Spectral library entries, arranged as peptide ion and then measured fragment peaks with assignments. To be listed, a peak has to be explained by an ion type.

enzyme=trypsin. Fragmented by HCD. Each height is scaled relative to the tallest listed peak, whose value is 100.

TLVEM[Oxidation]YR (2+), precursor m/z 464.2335
86.096	14	immonium L/I
136.075	10	immonium Y
175.119	8	y1+
187.144	100	a2+
197.128	5	b2-H2O+
215.139	38	b2+
338.184	3	y2+
357.172	3	y5++
421.221	4	y3-CH4SO+
485.220	7	y3+
550.265	12	y4-CH4SO+
614.264	24	y4+
649.334	47	y5-CH4SO+
713.333	49	y5+
Probability: 0.99

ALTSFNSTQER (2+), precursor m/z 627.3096
120.080	13	immonium F
157.133	74	a2+
161.092	9	internal-TS-CO
171.076	10	internal-TS-H2O
175.118	19	y1+
185.128	55	b2+
189.086	12	internal-TS
286.175	20	b3+
355.198	16	b4-H2O+
432.218	11	y3+
441.212	14	y7++
533.264	23	y4+
535.247	17	y9++
618.305	37	prec-H2O++
620.300	43	y5+
734.342	100	y6+
881.410	76	y7+
968.442	80	y8+
1052.472	12	y9-NH3+
1069.491	99	y9+
Probability: 0.99